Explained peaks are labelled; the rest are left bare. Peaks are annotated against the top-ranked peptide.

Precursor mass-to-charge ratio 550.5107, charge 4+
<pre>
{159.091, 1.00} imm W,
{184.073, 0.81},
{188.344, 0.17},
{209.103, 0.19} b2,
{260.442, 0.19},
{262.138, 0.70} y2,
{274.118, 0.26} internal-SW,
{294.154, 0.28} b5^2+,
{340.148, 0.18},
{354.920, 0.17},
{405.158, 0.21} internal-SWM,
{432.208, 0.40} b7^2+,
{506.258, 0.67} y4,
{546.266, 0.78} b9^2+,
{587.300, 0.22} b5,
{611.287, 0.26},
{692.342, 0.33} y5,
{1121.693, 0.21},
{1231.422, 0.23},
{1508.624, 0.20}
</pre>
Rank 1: AHQHLFEIDEAESWMIDK
Reliability: 90%
Other candidates: nothing close
Chemical formula: C98H143N25O31S | Mass error: +1.6 ppm | Explained intensity: 67% | Bonds covered: 7 of 17 | Observed mass: 2198.014 Da | Order not shown by the fragments: A1-H2, Q3-L5, F6-E7, I8-D9, E10-S13, M15-I16, D17-K18

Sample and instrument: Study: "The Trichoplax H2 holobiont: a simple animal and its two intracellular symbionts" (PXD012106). Taxon: Trichoplax sp. H2. Recorded for this sample: material: whole animals. Proteolysis: trypsin. Acquisition details: instrument Q Exactive, fragmentation HCD.